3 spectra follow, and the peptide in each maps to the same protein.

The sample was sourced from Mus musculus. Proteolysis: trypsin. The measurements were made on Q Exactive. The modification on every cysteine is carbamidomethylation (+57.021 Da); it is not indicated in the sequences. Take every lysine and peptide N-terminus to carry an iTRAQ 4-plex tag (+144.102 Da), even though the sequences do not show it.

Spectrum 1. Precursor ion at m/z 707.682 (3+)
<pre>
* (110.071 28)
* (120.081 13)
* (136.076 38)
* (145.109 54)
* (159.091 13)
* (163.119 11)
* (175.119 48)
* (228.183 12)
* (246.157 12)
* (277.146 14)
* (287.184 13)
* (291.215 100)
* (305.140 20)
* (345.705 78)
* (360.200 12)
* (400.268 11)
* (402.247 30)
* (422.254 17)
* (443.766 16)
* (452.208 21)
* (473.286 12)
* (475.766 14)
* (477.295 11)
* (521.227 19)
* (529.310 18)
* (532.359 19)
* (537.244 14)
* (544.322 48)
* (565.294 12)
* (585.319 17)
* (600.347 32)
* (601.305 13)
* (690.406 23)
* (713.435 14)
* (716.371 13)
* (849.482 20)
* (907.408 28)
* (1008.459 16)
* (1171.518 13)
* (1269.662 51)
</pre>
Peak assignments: 175.119 = y1; 521.227 = y3; 907.408 = y7; 1008.459 = y8; 1171.518 = y9; 690.406 = b4; 345.705 = b4^2+; 402.247 = b5^2+; 475.766 = b6^2+; 136.076 = imm. Y; 159.091 = imm. W; 145.109 = cleaved tag
Possible peptides:
#1 KGTDIM[Oxidation]YTGTLDCWR: high

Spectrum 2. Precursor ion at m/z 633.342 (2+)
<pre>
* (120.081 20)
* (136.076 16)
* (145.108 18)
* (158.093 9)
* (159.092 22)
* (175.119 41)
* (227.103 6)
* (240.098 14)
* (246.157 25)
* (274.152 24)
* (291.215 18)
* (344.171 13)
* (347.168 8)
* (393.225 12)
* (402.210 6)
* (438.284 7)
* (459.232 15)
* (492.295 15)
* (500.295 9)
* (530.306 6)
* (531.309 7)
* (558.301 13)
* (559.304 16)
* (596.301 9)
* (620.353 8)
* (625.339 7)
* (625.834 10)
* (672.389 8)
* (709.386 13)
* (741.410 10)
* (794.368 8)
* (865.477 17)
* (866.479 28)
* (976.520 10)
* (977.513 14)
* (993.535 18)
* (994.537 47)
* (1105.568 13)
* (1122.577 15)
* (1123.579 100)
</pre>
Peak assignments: 175.119 = y1; 274.152 = b1; 402.210 = b2; 459.232 = b3; 558.301 = b4; 158.093 = y1-NH3; 344.171 = y2-NH3; 246.157 = a1; 530.306 = a4; 120.081 = imm. F; 159.092 = imm. W; 145.108 = cleaved tag
Possible peptides:
#1 EQGVLSFWR: high

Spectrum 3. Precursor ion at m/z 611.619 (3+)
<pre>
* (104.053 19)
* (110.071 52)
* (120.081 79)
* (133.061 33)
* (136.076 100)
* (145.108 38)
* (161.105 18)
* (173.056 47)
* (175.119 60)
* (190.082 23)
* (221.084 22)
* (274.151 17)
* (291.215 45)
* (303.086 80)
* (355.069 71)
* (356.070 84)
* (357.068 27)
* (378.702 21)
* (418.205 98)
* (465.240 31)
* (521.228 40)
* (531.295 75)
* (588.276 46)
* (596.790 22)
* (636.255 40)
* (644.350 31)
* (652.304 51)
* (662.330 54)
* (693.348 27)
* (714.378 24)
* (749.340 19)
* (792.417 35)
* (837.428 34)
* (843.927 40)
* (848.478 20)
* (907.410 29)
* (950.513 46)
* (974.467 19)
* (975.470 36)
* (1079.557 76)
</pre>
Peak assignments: 175.119 = y1; 521.228 = y3; 636.255 = y4; 749.340 = y5; 907.410 = y7; 418.205 = b3; 531.295 = b4; 662.330 = b5; 104.053 = imm. M; 136.076 = imm. Y; 145.108 = cleaved tag
Possible peptides:
#1 GTDIMYTGTLDCWR: high

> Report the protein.
ADP/ATP translocase 2 (Slc25a5, P51881).

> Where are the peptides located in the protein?
EQGVLSFWR (64-72), KGTDIMYTGTLDCWR (245-259), GTDIMYTGTLDCWR (246-259).

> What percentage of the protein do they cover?
Sequence coverage is 8% (24 of 298 residues).